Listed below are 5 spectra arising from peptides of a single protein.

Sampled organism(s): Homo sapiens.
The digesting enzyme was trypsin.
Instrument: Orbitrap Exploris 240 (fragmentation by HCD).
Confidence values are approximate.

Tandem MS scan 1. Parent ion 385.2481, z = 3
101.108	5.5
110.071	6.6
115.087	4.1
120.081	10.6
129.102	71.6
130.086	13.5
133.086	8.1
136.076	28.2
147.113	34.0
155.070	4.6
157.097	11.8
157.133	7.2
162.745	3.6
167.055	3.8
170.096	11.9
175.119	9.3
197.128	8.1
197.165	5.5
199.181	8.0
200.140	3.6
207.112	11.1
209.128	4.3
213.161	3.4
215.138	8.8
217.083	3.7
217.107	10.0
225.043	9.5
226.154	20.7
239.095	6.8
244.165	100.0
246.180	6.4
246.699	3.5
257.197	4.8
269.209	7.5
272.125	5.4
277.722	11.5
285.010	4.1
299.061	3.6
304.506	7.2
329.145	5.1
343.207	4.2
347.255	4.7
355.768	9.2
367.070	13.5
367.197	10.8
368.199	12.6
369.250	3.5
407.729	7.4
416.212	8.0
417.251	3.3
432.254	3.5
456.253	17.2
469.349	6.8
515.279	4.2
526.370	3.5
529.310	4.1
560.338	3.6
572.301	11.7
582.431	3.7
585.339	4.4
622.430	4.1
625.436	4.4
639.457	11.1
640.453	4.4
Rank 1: KKVLLGVGDPK
Probability correct: 99%
Peak identities: 101.108 a(1)+; 129.102 b(2)++; 130.086 y(1)-NH3+; 147.113 y(1)+; 157.097 int(GV); 213.161 int(VL); 226.154 y(2)-H2O+; 244.165 y(2)+; 257.197 b(2)+; 272.125 int(VGD); 329.145 int(GVGD); 416.212 y(4)+; 469.349 b(4)+; 515.279 y(5)+; 572.301 y(6)+; 582.431 b(5)+; 622.430 b(6)-NH3+; 639.457 b(6)+

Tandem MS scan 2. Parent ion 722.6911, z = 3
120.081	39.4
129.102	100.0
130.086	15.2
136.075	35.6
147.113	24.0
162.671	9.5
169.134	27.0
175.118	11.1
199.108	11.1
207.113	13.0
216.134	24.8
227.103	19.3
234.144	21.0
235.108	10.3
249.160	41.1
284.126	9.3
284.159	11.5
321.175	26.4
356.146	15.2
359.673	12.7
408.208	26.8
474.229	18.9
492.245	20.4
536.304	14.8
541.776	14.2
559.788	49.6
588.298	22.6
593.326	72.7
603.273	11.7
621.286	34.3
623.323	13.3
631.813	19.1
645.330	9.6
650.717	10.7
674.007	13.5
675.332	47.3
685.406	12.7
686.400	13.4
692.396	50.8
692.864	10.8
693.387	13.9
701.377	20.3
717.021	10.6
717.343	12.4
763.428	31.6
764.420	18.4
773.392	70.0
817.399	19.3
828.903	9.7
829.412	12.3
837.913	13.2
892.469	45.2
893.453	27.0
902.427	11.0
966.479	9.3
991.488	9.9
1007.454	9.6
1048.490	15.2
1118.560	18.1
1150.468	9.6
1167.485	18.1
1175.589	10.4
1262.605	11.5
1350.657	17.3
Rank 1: FSKEEPVSSGPEEAVGKSSSK
Probability correct: 99%
Peak identities: 120.081 immonium F; 129.102 y(1)-H2O+; 130.086 y(1)-NH3+; 147.113 y(1)+; 199.108 int(EP-CO); 207.113 a(2)+; 216.134 y(2)-H2O+; 227.103 int(EP); 234.144 y(2)+; 235.108 b(2)+; 284.126 int(GPE); 284.159 int(PVS); 321.175 y(3)+; 356.146 int(EEP); 359.673 b(6)++; 408.208 y(4)+; 474.229 b(4)-H2O+; 492.245 b(4)+; 536.304 y(5)+; 559.788 y(11)++; 588.298 y(12)++; 593.326 y(6)+; 603.273 b(5)-H2O+; 621.286 b(5)+; 631.813 y(13)++; 675.332 y(14)++; 692.396 y(7)+; 717.021 precursor-NH3+++; 763.428 y(8)+; 773.392 y(16)++; 817.399 b(7)+; 828.903 y(17)-H2O++; 837.913 y(17)++; 892.469 y(9)+; 902.427 y(18)++; 966.479 y(19)++; 1048.490 b(10)+; 1118.560 y(11)+; 1175.589 y(12)+; 1262.605 y(13)+

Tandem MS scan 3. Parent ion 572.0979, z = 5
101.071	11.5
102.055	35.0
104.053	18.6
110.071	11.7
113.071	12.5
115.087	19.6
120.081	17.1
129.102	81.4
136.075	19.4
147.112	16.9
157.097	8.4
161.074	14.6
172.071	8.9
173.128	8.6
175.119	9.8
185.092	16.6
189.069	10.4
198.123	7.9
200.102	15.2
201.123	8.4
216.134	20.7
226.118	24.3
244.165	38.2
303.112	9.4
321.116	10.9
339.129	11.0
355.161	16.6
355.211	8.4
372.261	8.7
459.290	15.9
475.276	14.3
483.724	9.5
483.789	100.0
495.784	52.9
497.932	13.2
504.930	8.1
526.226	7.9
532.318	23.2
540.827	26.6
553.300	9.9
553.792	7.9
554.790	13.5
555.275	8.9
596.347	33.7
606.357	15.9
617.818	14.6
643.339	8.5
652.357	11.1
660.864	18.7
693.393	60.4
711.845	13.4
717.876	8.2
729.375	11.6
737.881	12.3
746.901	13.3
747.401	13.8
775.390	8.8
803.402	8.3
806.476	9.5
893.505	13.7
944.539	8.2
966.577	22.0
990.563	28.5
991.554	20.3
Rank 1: KKQKPQEVPQENGMEDPSISFSKPK
Probability correct: 99%
Peak identities: 101.071 immonium Q; 102.055 immonium E; 104.053 immonium M; 120.081 immonium F; 129.102 b(2)++; 147.112 y(1)+; 157.097 int(PS-CO); 161.074 int(GM-CO); 172.071 int(NG); 173.128 int(SI-CO); 185.092 int(PS); 189.069 int(GM); 198.123 int(PQ-CO); 201.123 int(SI); 216.134 int(SK); 226.118 int(PQ); 244.165 y(2)+; 303.112 int(NGM); 355.161 int(PQE); 355.211 b(9)+++; 372.261 y(3)+; 459.290 y(4)+; 475.276 b(8)-NH3++; 483.789 b(8)++; 495.784 y(9)++; 497.932 b(13)+++; 526.226 int(PQENG); 532.318 b(9)++; 553.300 y(10)++; 596.347 b(10)++; 606.357 y(5)+; 617.818 y(11)++; 652.357 b(11)-NH3++; 660.864 b(11)++; 693.393 y(6)+; 711.845 y(13)++; 717.876 b(12)++; 737.881 b(13)-NH3++; 803.402 b(14)-NH3++; 806.476 y(7)+; 893.505 y(8)+; 966.577 b(8)+; 990.563 y(9)+

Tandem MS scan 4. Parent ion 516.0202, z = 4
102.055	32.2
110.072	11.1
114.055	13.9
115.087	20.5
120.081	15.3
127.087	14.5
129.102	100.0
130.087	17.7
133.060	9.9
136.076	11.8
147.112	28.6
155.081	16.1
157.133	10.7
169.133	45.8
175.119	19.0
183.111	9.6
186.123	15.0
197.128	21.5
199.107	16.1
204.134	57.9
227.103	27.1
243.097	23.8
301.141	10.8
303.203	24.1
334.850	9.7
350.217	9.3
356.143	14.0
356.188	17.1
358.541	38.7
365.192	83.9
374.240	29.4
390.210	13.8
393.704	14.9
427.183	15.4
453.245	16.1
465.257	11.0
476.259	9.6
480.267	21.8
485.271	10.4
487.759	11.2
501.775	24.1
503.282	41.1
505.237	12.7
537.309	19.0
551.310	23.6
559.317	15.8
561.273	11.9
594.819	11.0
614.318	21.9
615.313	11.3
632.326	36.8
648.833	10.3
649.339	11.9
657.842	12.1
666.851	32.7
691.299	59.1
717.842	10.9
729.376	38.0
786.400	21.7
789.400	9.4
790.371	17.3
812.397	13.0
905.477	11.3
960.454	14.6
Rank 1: RKFSKEEPVSSGPEEAVGK
Probability correct: 99%
Peak identities: 102.055 immonium E; 120.081 immonium F; 127.087 int(GP-CO); 129.102 y(1)-H2O+; 130.087 y(1)-NH3+; 147.112 y(1)+; 155.081 int(GP); 169.133 int(PV-CO); 186.123 y(2)-H2O+; 197.128 int(PV); 199.107 int(EP-CO); 204.134 y(2)+; 227.103 int(EP); 303.203 y(3)+; 334.850 b(8)+++; 356.143 int(EEP); 356.188 y(7)-H2O++; 365.192 y(7)++; 374.240 y(4)+; 393.704 y(8)++; 427.183 int(PEEA); 453.245 b(7)++; 485.271 y(5)-H2O+; 501.775 b(8)++; 503.282 y(5)+; 551.310 b(9)++; 594.819 b(10)++; 614.318 y(6)-H2O+; 632.326 y(6)+; 657.842 b(12)-H2O++; 666.851 b(12)++; 729.376 y(7)+; 786.400 y(8)+; 905.477 b(7)+; 960.454 y(10)+

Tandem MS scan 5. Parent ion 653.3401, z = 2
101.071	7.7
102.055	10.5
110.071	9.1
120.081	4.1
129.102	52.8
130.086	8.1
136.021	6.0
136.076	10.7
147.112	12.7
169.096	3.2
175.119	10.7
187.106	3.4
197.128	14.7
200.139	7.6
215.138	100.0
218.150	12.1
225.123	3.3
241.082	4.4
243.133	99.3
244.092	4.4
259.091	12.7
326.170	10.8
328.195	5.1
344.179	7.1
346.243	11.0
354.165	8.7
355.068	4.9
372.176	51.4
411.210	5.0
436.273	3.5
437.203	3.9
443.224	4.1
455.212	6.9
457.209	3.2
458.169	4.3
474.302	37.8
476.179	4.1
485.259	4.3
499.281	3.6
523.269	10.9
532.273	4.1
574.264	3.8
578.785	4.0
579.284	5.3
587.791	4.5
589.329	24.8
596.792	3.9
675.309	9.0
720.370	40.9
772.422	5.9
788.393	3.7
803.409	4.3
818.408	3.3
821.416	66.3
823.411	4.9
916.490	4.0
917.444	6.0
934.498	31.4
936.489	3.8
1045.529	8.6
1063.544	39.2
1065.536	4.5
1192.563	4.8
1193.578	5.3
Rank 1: LEELTMDGAKAK
Probability correct: 99%
Peak identities: 102.055 immonium E; 129.102 y(1)-H2O+; 130.086 y(1)-NH3+; 147.112 y(1)+; 200.139 y(2)-H2O+; 215.138 a(2)+; 218.150 y(2)+; 225.123 b(2)-H2O+; 241.082 int(EE-H2O); 243.133 b(2)+; 244.092 int(DGA); 259.091 int(EE); 328.195 int(GAKA); 344.179 a(3)+; 346.243 y(3)+; 354.165 b(3)-H2O+; 372.176 b(3)+; 411.210 y(8)++; 474.302 y(5)+; 485.259 b(4)+; 523.269 y(10)-H2O++; 532.273 y(10)++; 587.791 y(11)-H2O++; 589.329 y(6)+; 596.792 y(11)++; 720.370 y(7)+; 803.409 y(8)-H2O+; 821.416 y(8)+; 916.490 y(9)-H2O+; 934.498 y(9)+; 1045.529 y(10)-H2O+; 1063.544 y(10)+

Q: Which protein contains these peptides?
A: Nucleolar protein 56 (NOP56, O00567).

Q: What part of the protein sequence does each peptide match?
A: KKVLLGVGDPK (89-99), LEELTMDGAKAK (231-242), KKQKPQEVPQENGMEDPSISFSKPK (483-507), RKFSKEEPVSSGPEEAVGK (560-578), FSKEEPVSSGPEEAVGKSSSK (562-582).

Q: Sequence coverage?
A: The protein has 594 residues and they cover 71 of them (12%).